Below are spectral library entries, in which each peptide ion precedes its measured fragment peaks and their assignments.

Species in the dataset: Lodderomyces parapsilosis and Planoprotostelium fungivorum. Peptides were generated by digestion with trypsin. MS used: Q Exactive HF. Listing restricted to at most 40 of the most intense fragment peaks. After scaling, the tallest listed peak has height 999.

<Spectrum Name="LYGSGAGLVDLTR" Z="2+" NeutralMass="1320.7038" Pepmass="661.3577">
<mass_to_charge>120.081 129.102 130.065 130.086 133.043 136.065 136.076 147.113 157.060 159.092 175.119 175.144 184.072 212.103 228.097 239.113 248.069 249.159 260.196 270.144 276.192 277.154 319.104 364.150 386.183 389.249 437.520 447.255 504.273 588.793 599.353 603.343 692.212 773.446 777.389 901.498 988.524 989.547 1027.557 1045.568</mass_to_charge>
<ab>119 177 182 124 84 89 999 156 151 106 220 128 71 62 131 289 106 611 99 63 188 118 81 68 198 289 65 178 78 65 86 149 60 194 114 151 110 67 63 418</ab>
<label>"" "" "" "" "" "" "imm(Y)" "" "" "" "y(1)" "" "" "" "" "" "" "a(2)" "" "" "" "b(2)" "" "" "" "y(3)" "" "" "y(4)" "" "" "y(5)" "" "y(7)" "" "y(9)" "y(10)" "" "y(11)-H2O" "y(11)"</label>
</Spectrum>
Match probability: 99%

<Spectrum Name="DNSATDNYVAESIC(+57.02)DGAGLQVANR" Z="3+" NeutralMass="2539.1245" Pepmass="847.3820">
<mass_to_charge>133.043 136.062 136.076 147.113 152.056 171.112 173.129 175.118 185.055 199.071 201.087 230.078 270.107 272.137 276.065 288.119 289.161 299.097 299.171 317.109 333.086 360.198 370.133 393.142 459.268 570.301 587.329 587.422 588.324 700.407 757.433 805.373 828.458 864.303 881.325 885.493 904.457 1000.516 1160.540 1360.676</mass_to_charge>
<ab>216 92 301 99 125 139 102 383 178 93 160 338 170 117 213 99 202 275 150 103 283 574 119 94 399 107 463 101 128 203 999 148 90 113 151 701 94 355 469 100</ab>
<label>"imm(C(cam))" "" "imm(Y)" "" "" "internal VA" "" "y(1)" "" "" "internal AE" "b(2)" "internal ATD-H2O" "y(2)-NH3" "internal C(+57.02)D" "internal ATD" "y(2)" "b(3)-H2O" "internal GLQ" "b(3)" "internal C(+57.02)DG" "y(3)" "b(4)-H2O" "internal DNY" "y(4)" "y(5)-NH3" "y(5)" "" "" "y(6)" "y(7)" "" "y(8)" "b(8)-NH3" "b(8)" "y(9)" "" "y(10)" "y(11)" "y(13)"</label>
</Spectrum>
Match probability: 99%

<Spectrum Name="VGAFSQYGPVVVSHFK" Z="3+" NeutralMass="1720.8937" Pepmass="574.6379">
<mass_to_charge>120.081 129.103 136.076 157.097 169.134 170.135 175.039 178.159 178.682 183.150 191.118 197.128 216.099 225.099 228.134 272.171 294.181 363.164 372.163 389.480 431.239 518.271 617.338 618.354 716.407 969.548 1011.571 1261.696 1381.017</mass_to_charge>
<ab>999 352 761 651 271 138 123 135 129 242 132 174 255 357 150 192 203 153 215 143 296 400 419 154 423 231 156 141 156</ab>
<label>"imm(F)" "a(2)" "imm(Y)" "b(2)" "internal PV-CO" "" "" "" "" "" "" "internal PV" "internal SQ" "internal SH" "b(3)" "" "y(2)" "internal FSQ" "internal SHF" "" "y(3)" "y(4)" "y(5)" "" "y(6)" "y(9)" "" "" ""</label>
</Spectrum>
Match probability: 99%